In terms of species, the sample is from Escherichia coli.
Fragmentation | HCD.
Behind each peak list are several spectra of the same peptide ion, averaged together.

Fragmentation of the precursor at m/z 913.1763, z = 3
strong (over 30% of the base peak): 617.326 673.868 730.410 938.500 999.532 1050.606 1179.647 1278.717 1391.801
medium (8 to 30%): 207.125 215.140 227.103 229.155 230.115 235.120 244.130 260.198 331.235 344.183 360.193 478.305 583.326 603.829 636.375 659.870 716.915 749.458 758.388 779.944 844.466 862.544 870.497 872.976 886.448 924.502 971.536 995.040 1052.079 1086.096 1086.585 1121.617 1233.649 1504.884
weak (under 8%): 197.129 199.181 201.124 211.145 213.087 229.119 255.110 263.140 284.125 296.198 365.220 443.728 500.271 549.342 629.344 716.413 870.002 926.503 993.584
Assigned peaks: internal IS at 201.124, internal PH-CO at 207.125, internal LP at 211.145, internal VE at 229.119, internal PH at 235.120, b2-NH3 at 255.110, y2 at 260.198, y3 at 331.235, b7(2+) at 443.728, y4 at 478.305, b8(2+) at 500.271, y5 at 549.342, b10(2+) at 617.326, b5 at 629.344, y6 at 636.375, b11(2+) at 673.868, b12(2+) at 730.410, y7 at 749.458, b6 at 758.388, b13(2+) at 779.944, b14(2+) at 844.466, y8 at 862.544, y16(2+) at 870.002, y16(2+) 13C at 870.497, b15(2+) at 872.976, b7 at 886.448, b16(2+) at 938.500, a8 at 971.536, y9 at 993.584, b17(2+) at 995.040, b8 at 999.532, y10 at 1050.606, b19-H2O(2+) at 1086.096, b19-NH3(2+) at 1086.585, b20-H2O(2+) at 1121.617, y11 at 1179.647, b10 at 1233.649, y12 at 1278.717, y13 at 1391.801, y14 at 1504.884
Putative IDs:
1. DRLLMEQLPHLLVEGMLISAFALK (0.99)
PTMs: none; Elemental formula: C125H209N31O33S2; Calculated monoisotopic mass: 2736.5071 Da; Matched intensity: 79%; Order not fixed by the main ion series: D1-M5, P9-H10, L23-K24